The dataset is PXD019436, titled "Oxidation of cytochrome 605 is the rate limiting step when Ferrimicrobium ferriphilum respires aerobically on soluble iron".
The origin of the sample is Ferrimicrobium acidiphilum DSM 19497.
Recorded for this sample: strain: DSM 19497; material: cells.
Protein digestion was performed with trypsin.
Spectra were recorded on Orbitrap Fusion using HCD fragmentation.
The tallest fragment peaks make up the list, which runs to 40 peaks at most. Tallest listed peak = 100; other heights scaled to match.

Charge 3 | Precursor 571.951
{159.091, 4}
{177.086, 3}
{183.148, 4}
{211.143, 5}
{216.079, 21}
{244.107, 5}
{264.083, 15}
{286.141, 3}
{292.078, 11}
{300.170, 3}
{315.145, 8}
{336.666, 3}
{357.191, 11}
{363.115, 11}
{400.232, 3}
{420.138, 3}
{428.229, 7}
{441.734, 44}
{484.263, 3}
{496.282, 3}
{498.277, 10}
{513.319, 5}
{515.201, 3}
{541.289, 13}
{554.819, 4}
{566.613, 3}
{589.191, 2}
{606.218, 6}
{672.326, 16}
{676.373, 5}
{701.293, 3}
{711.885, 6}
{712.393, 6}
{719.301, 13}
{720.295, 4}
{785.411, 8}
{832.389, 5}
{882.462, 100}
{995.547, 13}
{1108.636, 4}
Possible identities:
1. C(+57.02)MAGWLLPLMGHATR (99%)
PTMs: carbamidomethylation on C1 | Elemental formula: C75H120N22O18S3 | Calculated mass: 1712.8313 Da | Cleavages seen: 10 of 14 | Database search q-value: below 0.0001 | Protein: Putative peptidase (FEAC_01050, A0A0D8FXW7) | Position in protein: 112-126 | Taxon: Ferrimicrobium acidiphilum | Precursor neutral mass: 1712.831 Da
Identified fragments:
* 882.462 = y8+
* 441.734 = y8++
* 672.326 = y6+
* 264.083 = a2+
* 541.289 = y5+
* 995.547 = y9+
* 719.301 = b6+
* 363.115 = b3+
* 357.191 = GWL internal
* 292.078 = b2+
* 498.277 = y9++
* 315.145 = AGW internal
* 785.411 = y7+
* 428.229 = AGWL internal
* 712.393 = y13++ isotope
* 606.218 = b5+
* 711.885 = y13++
* 244.107 = GW internal
* 676.373 = y12++
* 211.143 = LP internal
* 832.389 = b7+
* 1108.636 = y10+
* 183.148 = LP-CO internal
* 554.819 = y10++
* 159.091 = imm W
* 484.263 = y4+
* 420.138 = b4+
* 701.293 = b6-H2O+
* 300.170 = WL internal
* 336.666 = y6++